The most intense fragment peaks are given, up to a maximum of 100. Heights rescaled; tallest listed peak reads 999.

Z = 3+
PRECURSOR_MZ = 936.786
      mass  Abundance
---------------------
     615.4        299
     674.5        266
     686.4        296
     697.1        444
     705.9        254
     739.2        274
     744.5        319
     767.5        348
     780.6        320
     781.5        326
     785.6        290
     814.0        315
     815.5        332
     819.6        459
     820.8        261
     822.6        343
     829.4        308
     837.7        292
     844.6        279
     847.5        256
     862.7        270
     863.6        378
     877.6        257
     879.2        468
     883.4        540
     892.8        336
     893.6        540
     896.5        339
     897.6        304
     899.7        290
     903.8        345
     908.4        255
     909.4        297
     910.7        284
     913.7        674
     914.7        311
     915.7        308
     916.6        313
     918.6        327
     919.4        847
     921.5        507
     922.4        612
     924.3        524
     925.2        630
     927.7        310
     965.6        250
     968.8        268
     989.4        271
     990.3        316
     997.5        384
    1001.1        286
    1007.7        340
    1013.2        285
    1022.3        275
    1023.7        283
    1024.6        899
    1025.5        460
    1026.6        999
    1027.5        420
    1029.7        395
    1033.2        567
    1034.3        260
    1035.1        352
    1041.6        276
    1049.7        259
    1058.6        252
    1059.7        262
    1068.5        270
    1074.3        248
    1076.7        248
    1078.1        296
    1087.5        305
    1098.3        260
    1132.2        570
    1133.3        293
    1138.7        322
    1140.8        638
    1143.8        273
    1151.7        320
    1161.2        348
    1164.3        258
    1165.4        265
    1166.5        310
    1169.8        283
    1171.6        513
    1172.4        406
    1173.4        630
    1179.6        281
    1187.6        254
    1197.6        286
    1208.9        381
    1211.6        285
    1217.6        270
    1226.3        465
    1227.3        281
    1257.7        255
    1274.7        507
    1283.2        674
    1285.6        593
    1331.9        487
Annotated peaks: 767.5 is y6 | 896.5 is y7 +E | 1024.6 is y8 +Q | 1171.6 is y9 +F | 1285.6 is y10 +N | 822.6 is y14²⁺ | 1001.1 is y17²⁺ +KDN | 1058.6 is y18²⁺ +D | 1132.2 is y19²⁺ +F | 1197.6 is y20²⁺ +M | 1226.3 is y21²⁺ +G | 1165.4 is b10 | 705.9 is b13²⁺ +SGT | 819.6 is b15²⁺ +IN | 1138.7 is b20²⁺ | 1331.9 is b23²⁺ +SLW | 1025.5 is y8 isotope | 1172.4 is y9 isotope
Candidates:
1) LMIGMFDKDNSGTINFQEFSSLWK	0.99
Modified residues: none
Chemical formula: C127H190N30O38S2
Theoretical neutral mass: 2807.3299 Da
Matched intensity: 20%
Backbone bonds with an ion: 14 of 23
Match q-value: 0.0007
Residues whose order the peaks leave open: L1-I3, K8-N10, S11-T13, F19-S20, S21-W23

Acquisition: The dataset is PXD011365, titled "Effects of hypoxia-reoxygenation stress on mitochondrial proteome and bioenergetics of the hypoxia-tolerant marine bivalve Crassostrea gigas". Biological source: Magallana gigas. Experimental condition: material: gill mitochondria; extract: phosphoprotein-enriched mitochondrial proteins. The protein sample was treated with trypsin for digestion. Fragment masses are of low resolution, good to about 0.5 m/z.